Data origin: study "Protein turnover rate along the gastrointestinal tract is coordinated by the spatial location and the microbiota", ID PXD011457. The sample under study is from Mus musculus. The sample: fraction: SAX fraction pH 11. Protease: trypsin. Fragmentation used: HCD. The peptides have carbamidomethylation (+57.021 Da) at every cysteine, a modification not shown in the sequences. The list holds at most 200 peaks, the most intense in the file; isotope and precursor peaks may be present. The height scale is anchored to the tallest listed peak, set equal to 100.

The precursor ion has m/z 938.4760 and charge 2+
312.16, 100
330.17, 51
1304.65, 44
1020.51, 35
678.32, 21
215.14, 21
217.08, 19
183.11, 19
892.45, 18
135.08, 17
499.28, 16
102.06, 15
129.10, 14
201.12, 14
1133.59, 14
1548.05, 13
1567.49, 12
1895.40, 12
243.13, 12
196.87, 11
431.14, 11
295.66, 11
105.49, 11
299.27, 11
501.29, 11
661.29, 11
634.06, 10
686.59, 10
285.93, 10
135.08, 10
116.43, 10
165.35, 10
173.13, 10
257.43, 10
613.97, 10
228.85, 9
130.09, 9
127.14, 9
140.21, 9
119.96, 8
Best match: ISELEGNLQTLRNSNST (probable, 90%)
Theoretical neutral mass: 1874.9334 Da; Precursor error: +2.2 ppm; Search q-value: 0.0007; Protein's organism: Mus musculus; Measured neutral mass: 1874.937 Da; Order not fixed by the main ion series: I1-S2, L4-E5, G6-N7, T10-L11, R12-T17
Fragment assignments: 102.06 -> y1-18, 173.13 -> a2, 183.11 -> b2-18, 201.12 -> b2, 215.14 -> internal TL, 217.08 -> internal SE, 243.13 -> internal EL, 312.16 -> b3-18, 330.17 -> b3, 661.29 -> y6-17, 678.32 -> y6, 892.45 -> y8, 1020.51 -> y9, 1133.59 -> y10, 1304.65 -> y12